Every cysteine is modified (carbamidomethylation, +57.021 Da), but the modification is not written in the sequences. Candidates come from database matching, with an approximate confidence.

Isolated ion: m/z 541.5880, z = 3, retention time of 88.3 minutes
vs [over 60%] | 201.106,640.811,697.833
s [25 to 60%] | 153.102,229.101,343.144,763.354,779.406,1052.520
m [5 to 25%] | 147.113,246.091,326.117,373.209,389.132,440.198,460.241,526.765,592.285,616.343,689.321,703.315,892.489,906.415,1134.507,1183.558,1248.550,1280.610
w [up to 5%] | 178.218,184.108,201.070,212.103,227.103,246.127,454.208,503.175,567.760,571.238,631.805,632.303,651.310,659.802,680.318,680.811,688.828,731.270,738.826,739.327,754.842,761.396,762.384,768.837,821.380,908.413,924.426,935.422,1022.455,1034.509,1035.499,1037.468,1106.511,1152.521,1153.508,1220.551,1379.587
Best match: PMNPMCIYRSPEK (secure)
Calculated monoisotopic mass: 1621.7415 Da
Cleavages seen: 11 of 12
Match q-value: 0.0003
Neutral mass: 1621.742 Da
Labelled peaks: y10++ = 640.811 | a2+ = 201.106 | y11++ = 697.833 | y8+ = 1052.520 | b2+ = 229.101 | y12++ = 763.354 | b3+ = 343.144 | y6+ = 779.406 | y7+ = 892.489 | y1+ = 147.113 | y11-NH3++ = 689.321 | y9+ = 1183.558 | y10+ = 1280.610 | internal MN = 246.091 | y9++ = 592.285 | internal PMC = 389.132 | y5+ = 616.343 | y3+ = 373.209 | b4+ = 440.198 | y8++ = 526.765 | y4+ = 460.241 | b3-NH3+ = 326.117 | internal NP = 212.103 | b5+ = 571.238 | y8-NH3+ = 1035.499 | y10-NH3++ = 632.303 | y6-NH3+ = 762.384 | y10-H2O++ = 631.805 | y11-H2O++ = 688.828 | y6-H2O+ = 761.396 | b12++ 13C = 739.327 | y12-NH3++ = 754.842 | internal PMCIYR = 821.380 | b6+ = 731.270 | y8-H2O+ = 1034.509 | b12++ = 738.826 | internal NP-CO = 184.108 | internal NPMC = 503.175 | internal PE = 227.103

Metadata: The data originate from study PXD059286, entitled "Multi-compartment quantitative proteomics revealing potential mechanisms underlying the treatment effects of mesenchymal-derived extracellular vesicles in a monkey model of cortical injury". Organism: Macaca mulatta. Recorded for this sample: material: depleted plasma; health: cortical injury of primary motor cortex; time: 14 days after injury (before second infusion). The sample was digested using trypsin. The mass spectrometer used was Orbitrap Fusion Lumos, with HCD as the fragmentation method.